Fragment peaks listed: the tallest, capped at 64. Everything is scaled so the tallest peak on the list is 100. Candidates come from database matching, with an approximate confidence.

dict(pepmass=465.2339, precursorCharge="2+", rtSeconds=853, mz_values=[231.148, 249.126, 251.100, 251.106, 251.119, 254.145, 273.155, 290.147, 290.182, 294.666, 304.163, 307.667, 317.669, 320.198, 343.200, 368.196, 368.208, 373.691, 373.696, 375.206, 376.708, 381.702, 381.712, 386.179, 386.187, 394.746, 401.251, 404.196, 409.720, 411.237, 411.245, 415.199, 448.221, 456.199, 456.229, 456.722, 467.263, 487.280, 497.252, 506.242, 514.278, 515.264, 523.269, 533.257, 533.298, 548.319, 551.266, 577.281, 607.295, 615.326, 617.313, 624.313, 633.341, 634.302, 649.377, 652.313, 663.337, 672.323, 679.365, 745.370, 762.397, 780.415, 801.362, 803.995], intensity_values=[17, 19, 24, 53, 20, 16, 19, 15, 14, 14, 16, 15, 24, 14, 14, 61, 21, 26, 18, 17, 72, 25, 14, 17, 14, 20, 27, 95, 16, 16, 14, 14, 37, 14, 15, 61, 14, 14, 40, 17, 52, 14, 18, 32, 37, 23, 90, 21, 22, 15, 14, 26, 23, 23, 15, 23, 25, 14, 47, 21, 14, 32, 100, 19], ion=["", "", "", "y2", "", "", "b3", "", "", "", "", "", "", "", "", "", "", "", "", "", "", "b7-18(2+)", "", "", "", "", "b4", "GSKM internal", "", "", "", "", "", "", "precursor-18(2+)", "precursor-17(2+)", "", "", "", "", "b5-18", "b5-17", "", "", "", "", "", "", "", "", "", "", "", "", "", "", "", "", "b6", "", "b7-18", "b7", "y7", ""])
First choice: KGSKMFTM
Confidence: highly likely, 95%
Other possibilities: nothing close
PTMs: none
Formula: C40H68N10O11S2
Monoisotopic mass: 928.4510 Da
Bonds covered: 5 of 7
Protein match: Rho GTPase-activating protein 42 (Arhgap42, B2RQE8)
Protein's organism: Mus musculus
Measured neutral mass: 928.453 Da
Residues whose order the peaks leave open: G2-S3, M5-F6

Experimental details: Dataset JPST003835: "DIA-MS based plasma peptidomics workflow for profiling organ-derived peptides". Species of origin: Mus musculus. Recorded for this sample: material: plasma; extract: endogenous peptide extract. Protease: none. What were the spectra measured on? timsTOF HT.